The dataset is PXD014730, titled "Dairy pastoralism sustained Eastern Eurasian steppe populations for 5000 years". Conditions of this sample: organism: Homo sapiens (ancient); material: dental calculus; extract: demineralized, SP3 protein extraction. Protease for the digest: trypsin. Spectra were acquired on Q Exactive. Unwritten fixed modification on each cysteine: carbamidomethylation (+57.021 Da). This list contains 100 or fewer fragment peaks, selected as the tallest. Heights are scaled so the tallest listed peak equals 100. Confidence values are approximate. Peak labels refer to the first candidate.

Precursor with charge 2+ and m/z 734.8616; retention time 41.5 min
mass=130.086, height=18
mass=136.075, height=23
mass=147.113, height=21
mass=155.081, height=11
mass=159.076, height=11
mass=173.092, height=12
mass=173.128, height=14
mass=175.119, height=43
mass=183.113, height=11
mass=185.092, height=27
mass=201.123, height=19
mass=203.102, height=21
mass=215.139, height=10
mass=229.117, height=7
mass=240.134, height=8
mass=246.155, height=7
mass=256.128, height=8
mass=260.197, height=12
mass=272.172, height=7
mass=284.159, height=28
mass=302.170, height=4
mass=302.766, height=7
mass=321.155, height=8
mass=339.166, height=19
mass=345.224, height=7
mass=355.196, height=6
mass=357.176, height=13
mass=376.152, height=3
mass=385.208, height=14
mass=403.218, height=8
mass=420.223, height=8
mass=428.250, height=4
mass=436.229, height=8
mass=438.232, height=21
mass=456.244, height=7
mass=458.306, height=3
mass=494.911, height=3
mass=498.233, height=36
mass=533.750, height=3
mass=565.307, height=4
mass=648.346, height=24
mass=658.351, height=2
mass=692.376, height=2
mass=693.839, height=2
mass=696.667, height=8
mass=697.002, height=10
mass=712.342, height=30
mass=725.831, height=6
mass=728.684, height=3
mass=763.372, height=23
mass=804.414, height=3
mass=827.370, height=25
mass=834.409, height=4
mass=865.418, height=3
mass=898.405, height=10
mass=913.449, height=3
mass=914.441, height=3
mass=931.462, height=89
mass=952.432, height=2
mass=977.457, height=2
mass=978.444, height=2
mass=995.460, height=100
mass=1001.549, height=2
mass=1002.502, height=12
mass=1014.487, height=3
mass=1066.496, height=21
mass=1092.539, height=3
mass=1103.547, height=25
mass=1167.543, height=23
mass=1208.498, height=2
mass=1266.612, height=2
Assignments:
m/z 175.119: y1
m/z 246.155: y2
m/z 565.307: y5
m/z 712.342: y6
m/z 827.370: y7
m/z 898.405: y8
m/z 995.460: y9
m/z 498.233: y9²⁺
m/z 1066.496: y10
m/z 533.750: y10²⁺
m/z 1167.543: y11
m/z 1266.612: y12
m/z 203.102: b2
m/z 302.170: b3
m/z 403.218: b4
m/z 648.346: y6-CH4SO
m/z 763.372: y7-CH4SO
m/z 834.409: y8-CH4SO
m/z 931.462: y9-CH4SO
m/z 977.457: y9-H2O
m/z 1002.502: y10-CH4SO
m/z 1103.547: y11-CH4SO
m/z 185.092: b2-H2O
m/z 284.159: b3-H2O
m/z 385.208: b4-H2O
m/z 456.244: b5-H2O
m/z 155.081: internal-TA-H2O
m/z 173.092: internal-TA
m/z 173.128: internal-TV-CO
m/z 183.113: internal-TV-H2O
m/z 201.123: internal-TV
m/z 240.134: internal-APA
Top candidate: TTVTAPADM[Oxidation]TAFAR [very high]
Chemical formula: C62H101N17O22S; Neutral mass: 1467.709 Da; Order taken from the database: T10-F12